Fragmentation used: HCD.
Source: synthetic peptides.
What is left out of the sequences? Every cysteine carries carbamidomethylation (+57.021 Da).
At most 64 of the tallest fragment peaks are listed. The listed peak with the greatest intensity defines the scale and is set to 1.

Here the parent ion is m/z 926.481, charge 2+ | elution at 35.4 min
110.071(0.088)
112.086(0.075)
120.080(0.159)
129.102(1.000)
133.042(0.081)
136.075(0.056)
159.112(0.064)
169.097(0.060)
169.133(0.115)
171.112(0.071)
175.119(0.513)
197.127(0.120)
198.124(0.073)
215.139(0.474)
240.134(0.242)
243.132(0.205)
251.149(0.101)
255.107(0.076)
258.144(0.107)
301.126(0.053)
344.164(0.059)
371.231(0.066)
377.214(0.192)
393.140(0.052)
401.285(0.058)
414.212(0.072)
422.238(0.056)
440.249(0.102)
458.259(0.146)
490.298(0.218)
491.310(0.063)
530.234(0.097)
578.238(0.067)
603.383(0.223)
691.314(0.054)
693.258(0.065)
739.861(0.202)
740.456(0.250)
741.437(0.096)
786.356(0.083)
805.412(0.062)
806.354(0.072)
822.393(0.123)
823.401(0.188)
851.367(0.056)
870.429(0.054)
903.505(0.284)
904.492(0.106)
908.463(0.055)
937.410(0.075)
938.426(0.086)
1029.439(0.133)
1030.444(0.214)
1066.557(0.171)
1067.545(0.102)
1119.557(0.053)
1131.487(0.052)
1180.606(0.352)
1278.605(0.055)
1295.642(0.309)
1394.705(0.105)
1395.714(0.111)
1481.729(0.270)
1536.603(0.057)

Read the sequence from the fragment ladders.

The precursor ion at m/z 926.481 carries charge 2+, so its neutral mass is 1850.947 Da.

Beginning at water plus a proton (19.018), read the y ions from the C-terminus:
y1 175.119: +156.101 = R
y3 377.214: +202.095 = a gap that may be A + M, or T + T (this step gives no order)
y4 490.298: +113.084 = L/I
y5 603.383: +113.085 = L/I
y7 903.505: +300.122 = a gap that may be H + Y, or N + W (this step gives no order)
y8 1066.557: +163.052 = Y
y9 1180.606: +114.049 = N
y10 1295.642: +115.036 = D
y11 1394.705: +99.063 = V
y12 1481.729: +87.024 = S
Last y -> MH+ (whole peptide): 370.23 = an unassigned stretch

The b ions, taken from the N-terminus, build up from a proton (1.007):
b2 243.132: +242.125 = a gap that may be E + L/I, or K + N (this step gives no order)
b3 371.231: +128.099 = K
b4 458.259: +87.028 = S

That gives <242.125>KSVDNY<300.122>LL<202.095>R; these steps do not settle the rest. Leu and Ile weigh the same, so both are written L.

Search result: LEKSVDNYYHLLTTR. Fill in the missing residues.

242.125 Da is LE, whose residues add up to 242.127.
300.122 Da is YH, whose residues add up to 300.122.
202.095 Da is TT, whose residues add up to 202.095.
The whole peptide comes to 1850.953 Da, against 1850.947 measured.

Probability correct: 0.99
Assignments:
imm. H 110.071
imm. R-NH3 112.086
imm. Y 136.075
y1 175.119
a2 215.139
internal EK-H2O 240.134
b2 243.132
internal HL 251.149
internal EK 258.144
internal YH 301.126
b3 371.231
y3 377.214
internal DNY 393.140
internal YHL 414.212
b4-H2O 440.249
b4 458.259
y4 490.298
internal NYYH 578.238
y5 603.383
y13++ 805.412
y7 903.505
y8 1066.557
y9 1180.606
y10-NH3 1278.605
y10 1295.642
y11 1394.705
y11 13C 1395.714
y12 1481.729